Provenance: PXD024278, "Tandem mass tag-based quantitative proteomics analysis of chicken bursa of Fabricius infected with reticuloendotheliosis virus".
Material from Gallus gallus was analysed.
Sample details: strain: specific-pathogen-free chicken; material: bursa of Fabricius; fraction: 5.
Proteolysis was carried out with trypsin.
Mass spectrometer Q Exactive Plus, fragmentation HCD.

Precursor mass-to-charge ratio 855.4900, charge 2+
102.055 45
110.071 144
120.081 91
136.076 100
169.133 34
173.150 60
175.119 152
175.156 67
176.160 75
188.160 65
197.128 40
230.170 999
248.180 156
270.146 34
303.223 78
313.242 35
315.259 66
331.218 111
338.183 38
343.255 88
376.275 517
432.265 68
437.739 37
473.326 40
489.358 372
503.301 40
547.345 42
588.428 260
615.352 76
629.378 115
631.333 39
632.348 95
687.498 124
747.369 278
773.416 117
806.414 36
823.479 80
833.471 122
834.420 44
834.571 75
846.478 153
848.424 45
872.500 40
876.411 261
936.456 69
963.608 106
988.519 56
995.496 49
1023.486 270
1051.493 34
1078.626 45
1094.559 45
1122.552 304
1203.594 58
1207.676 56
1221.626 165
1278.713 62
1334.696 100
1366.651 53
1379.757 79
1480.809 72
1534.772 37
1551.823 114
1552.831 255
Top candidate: (+229.16)-TTAEN(+0.98)EFVVLK(+229.16)
P(correct): 0.99
Modifications: a TMT 6/10/11-plex tag on the N-terminus, deamidation on N5 and a TMT 6/10/11-plex tag on K11; Elemental formula: C72[13C]8H130N14[15N]2O24; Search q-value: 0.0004; Residues the ladder does not order: none
Fragment annotation:
376.275 → y1 +K(+229.16)
489.358 → y2 +L
588.428 → y3 +V
687.498 → y4 +V
834.571 → y5 +F
963.608 → y6 +E
1078.626 → y7 +N(+0.98)
1207.676 → y8 +E
1278.713 → y9 +A
1379.757 → y10 +T
331.218 → b1 +(+229.16)-T
432.265 → b2 +T
503.301 → b3 +A
632.348 → b4 +E
747.369 → b5 +N(+0.98)
876.411 → b6 +E
1023.486 → b7 +F
1122.552 → b8 +V
1221.626 → b9 +V
1334.696 → b10 +L
1203.594 → b9-H2O
303.223 → a1
848.424 → a6
1094.559 → a8
846.478 → precursor-H2O^2
102.055 → E immonium
120.081 → F immonium
230.170 → tag ion